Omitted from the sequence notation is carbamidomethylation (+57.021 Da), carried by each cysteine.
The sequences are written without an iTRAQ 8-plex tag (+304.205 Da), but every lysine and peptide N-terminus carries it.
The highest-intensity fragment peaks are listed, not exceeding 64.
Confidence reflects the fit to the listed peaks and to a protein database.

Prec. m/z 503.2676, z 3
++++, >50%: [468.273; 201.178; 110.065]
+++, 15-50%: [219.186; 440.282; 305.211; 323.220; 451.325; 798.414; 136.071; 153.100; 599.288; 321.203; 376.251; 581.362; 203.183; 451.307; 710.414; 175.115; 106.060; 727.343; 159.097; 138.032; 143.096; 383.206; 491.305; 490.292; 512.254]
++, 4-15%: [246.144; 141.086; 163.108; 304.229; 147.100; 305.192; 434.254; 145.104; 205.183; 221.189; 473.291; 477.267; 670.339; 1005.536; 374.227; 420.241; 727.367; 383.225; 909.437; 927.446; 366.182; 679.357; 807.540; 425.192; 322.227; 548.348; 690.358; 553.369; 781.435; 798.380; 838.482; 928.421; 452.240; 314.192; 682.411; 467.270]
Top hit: YIEAGASEHAR
Certainty: 99%
Mods: only the fixed ones | Formula: C58[13C]7H102N19[15N]O21 | Matched intensity: 26% | Cleavages seen: 6 of 10 | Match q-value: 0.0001 | Measured neutral mass: 1506.781 Da
Fragment assignments: 305.211 (tag ion), 366.182 (y3-17), 440.282 (a1), 468.273 (b1), 512.254 (y4), 553.369 (a2), 581.362 (b2), 599.288 (y5), 682.411 (a3), 710.414 (b3), 727.343 (y7), 781.435 (b4), 798.380 (y8)

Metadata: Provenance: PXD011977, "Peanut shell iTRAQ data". The sample was sourced from Arachis hypogaea. Sample details: run type: fraction series; material: shell; extract: high-pH reversed-phase peptide fraction; itraq channels: mixed treatment conditions. The sample was digested using trypsin. Note that the instrument was TripleTOF 5600.